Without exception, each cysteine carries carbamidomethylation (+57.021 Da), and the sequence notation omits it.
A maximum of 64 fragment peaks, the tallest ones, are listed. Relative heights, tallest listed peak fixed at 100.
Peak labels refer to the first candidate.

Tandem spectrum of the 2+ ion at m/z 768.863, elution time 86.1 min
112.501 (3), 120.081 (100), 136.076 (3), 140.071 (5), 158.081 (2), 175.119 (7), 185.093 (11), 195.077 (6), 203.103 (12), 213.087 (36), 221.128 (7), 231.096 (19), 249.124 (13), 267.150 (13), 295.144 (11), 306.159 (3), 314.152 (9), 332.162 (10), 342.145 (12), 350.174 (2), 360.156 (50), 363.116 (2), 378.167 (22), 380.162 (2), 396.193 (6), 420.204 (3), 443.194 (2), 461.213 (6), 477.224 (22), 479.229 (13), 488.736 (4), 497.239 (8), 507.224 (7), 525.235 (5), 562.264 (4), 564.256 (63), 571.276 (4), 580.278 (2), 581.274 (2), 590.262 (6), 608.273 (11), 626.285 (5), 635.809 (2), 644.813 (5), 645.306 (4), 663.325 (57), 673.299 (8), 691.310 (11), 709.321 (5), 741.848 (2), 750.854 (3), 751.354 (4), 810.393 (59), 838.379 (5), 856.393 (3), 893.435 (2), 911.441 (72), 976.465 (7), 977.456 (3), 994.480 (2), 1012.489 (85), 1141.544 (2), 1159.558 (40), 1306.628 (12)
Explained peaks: 175.12: y_1 +R | 306.16: y_2 +M | 420.20: y_3 +N | 477.22: y_4 +G | 564.26: y_5 +S | 663.33: y_6 +V | 810.39: y_7 +F | 911.44: y_8 +T | 1012.49: y_9 +T | 1159.56: y_10 +F | 580.28: y_10²⁺ | 1306.63: y_11 +F | 231.10: b_2 +ET | 378.17: b_3 +F | 525.24: b_4 +F | 626.29: b_5 +T | 893.44: y_8-H2O | 994.48: y_9-H2O | 1141.54: y_10-H2O | 571.28: y_10-H2O²⁺ | 644.81: y_11-H2O²⁺ | 213.09: b_2-H2O | 360.16: b_3-H2O | 507.22: b_4-H2O | 608.27: b_5-H2O | 709.32: b_6-H2O | 856.39: b_7-H2O | 203.10: a_2 | 350.17: a_3 | 497.24: a_4 | 221.13: int(TF-CO) | 249.12: int(TF) | 267.15: int(FF-CO) | 295.14: int(FF) | 396.19: int(TFF) | 120.08: imm(F)
Putative peptide: ETFFTTFVSGNMR, 0.99
Modifications: none; Monoisotopic mass: 1535.7079 Da; Share of listed intensity explained: 84%; Backbone bonds with an ion: 11 of 12; Residues whose order the peaks leave open: E1-T2

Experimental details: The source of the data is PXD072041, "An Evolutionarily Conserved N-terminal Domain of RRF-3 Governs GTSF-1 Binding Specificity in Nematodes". The study's record names Caenorhabditis briggsae and Pristionchus pacificus. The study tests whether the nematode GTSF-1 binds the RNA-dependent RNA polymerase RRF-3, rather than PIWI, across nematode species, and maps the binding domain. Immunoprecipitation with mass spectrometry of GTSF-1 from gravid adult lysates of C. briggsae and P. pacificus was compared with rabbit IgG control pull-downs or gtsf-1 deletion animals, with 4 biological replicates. Sample conditions: material: whole animals (gravid adults); genotype: wild type; treatment: IgG control (rabbit IgG); time: adult; extract: immunoprecipitation. Peptides were generated by digestion with trypsin. Note that the data were acquired on Q Exactive Plus with HCD fragmentation.